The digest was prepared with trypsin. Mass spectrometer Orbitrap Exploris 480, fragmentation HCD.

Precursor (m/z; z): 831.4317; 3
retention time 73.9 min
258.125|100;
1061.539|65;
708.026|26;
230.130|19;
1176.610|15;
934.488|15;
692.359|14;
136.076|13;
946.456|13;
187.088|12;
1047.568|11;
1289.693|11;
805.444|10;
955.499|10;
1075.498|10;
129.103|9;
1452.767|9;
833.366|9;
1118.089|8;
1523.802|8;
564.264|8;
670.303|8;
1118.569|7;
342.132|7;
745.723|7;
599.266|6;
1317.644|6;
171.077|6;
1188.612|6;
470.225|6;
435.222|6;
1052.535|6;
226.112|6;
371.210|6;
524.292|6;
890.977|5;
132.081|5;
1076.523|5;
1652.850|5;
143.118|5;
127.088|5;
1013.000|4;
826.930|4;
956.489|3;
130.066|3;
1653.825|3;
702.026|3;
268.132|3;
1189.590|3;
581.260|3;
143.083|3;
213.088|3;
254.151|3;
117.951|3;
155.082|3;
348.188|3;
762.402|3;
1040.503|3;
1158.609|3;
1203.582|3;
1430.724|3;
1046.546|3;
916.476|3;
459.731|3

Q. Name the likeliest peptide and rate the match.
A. AWIPDEKEAYIEIEIKESSGGK
Reliability: almost certain

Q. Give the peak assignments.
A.
* 348.188 = y4
* 435.222 = y5
* 564.264 = y6
* 692.359 = y7
* 805.444 = y8
* 934.488 = y9
* 1047.568 = y10
* 524.292 = y10++
* 1176.610 = y11
* 1289.693 = y12
* 1452.767 = y13
* 1523.802 = y14
* 762.402 = y14++
* 1652.850 = y15
* 826.930 = y15++
* 890.977 = y16++
* 955.499 = y17++
* 1013.000 = y18++
* 1061.539 = y19++
* 708.026 = y19+++
* 1118.089 = y20++
* 745.723 = y20+++
* 258.125 = b2
* 371.210 = b3
* 1040.503 = b9
* 1203.582 = b10
* 129.103 = y1-H2O
* 916.476 = y9-H2O
* 1158.609 = y11-H2O
* 1052.535 = y19-H2O++
* 956.489 = b16-NH3++
* 230.130 = a2
* 213.088 = int(PD)
* 342.132 = int(PDE)
* 470.225 = int(PDEK)
* 599.266 = int(PDEKE)
* 670.303 = int(PDEKEA)
* 136.076 = imm(Y)